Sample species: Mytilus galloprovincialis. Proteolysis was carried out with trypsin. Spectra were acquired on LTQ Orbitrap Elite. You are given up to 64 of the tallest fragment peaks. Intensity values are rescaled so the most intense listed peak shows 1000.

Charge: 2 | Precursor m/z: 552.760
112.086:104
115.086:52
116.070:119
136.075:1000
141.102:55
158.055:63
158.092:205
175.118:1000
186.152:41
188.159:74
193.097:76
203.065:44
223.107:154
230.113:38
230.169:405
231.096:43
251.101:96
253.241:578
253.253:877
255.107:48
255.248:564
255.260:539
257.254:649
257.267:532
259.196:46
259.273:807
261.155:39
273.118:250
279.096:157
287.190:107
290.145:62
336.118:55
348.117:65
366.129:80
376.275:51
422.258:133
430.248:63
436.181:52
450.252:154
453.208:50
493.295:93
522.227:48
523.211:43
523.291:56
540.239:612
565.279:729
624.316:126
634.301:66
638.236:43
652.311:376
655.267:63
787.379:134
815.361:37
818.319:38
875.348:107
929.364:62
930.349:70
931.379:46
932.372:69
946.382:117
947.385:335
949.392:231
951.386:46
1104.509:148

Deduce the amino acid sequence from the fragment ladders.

A precursor at m/z 552.760 with charge 2+ means a neutral mass of 1103.505 Da.

Take water plus a proton (19.018) as the start and read the y series from the C-terminus:
y1 175.118: +156.100 = R
y2 290.145: +115.027 = D
y3 453.208: +163.063 = Y
y4 540.239: +87.031 = S
y5 655.267: +115.028 = D
From the last y ion to the intact peptide (MH+): 449.25 = a gap that could be G + Y, after taking off the terminal +229.16

b-ion ladder, read starting at the N-terminus, from a single proton (1.007):
b1 287.190: +286.183 = G with the terminal +229.16
b2 450.252: +163.062 = Y
b3 565.279: +115.027 = D
b4 652.311: +87.032 = S
Step from the last b ion to MH+ less water: 434.19 = an open gap

This spectrum was matched to [+229.1629]-GYDSYDR, which has a computed mass of 1103.509 Da.

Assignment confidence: firm, 99%
Marked peaks: 112.086 [Imm-R-NH3], 136.075 [Imm-Y], 158.092 [y1-NH3], 175.118 [y1], 230.169 [whole tag], 259.196 [a1], 273.118 [y2-NH3], 287.190 [b1], 290.145 [y2], 348.117 [int. YDS-H2O], 366.129 [int. YDS], 422.258 [a2], 436.181 [y3-NH3], 450.252 [b2], 453.208 [y3], 522.227 [y4-H2O], 523.211 [y4-NH3], 540.239 [y4], 565.279 [b3], 624.316 [a4], 634.301 [b4-H2O], 638.236 [y5-NH3], 652.311 [b4], 655.267 [y5], 1104.509 [precursor]